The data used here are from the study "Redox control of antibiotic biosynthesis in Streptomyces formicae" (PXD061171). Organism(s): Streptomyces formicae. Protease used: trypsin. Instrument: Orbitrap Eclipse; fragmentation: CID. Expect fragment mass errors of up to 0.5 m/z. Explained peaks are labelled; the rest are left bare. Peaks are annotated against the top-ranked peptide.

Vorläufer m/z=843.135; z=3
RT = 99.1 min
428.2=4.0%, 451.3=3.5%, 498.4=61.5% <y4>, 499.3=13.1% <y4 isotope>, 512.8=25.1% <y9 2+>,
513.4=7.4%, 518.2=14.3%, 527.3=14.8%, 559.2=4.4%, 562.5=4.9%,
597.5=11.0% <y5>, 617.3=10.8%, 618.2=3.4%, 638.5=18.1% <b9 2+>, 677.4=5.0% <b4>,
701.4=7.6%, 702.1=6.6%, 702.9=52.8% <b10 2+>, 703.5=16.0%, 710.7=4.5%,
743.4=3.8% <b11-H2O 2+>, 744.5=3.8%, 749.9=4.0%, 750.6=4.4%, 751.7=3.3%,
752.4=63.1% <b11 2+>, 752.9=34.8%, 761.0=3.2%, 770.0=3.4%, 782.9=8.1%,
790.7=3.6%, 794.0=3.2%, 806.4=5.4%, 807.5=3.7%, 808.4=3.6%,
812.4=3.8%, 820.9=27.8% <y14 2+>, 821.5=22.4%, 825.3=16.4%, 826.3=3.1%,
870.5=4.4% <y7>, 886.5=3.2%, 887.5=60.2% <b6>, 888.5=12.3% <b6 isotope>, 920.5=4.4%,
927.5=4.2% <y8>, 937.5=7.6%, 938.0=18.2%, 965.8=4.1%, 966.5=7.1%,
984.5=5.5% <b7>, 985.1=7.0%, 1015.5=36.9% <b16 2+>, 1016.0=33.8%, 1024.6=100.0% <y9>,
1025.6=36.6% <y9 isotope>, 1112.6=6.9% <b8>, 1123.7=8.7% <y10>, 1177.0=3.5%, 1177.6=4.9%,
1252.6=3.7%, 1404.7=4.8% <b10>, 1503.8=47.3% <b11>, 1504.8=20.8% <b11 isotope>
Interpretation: (tmtpro)-AVDSPLPQYEVPGC(cam)LVPLLR
Probability: 99%
Other possibilities: nothing close
Monoisotopic mass: 2526.3841 Da | Explained intensity: 66% | Cleavages seen: 11 of 19 | Protein's organism: Streptomyces formicae | Stretches of unproven order: A1-S4, P5-L6, C14-L15, P17-R20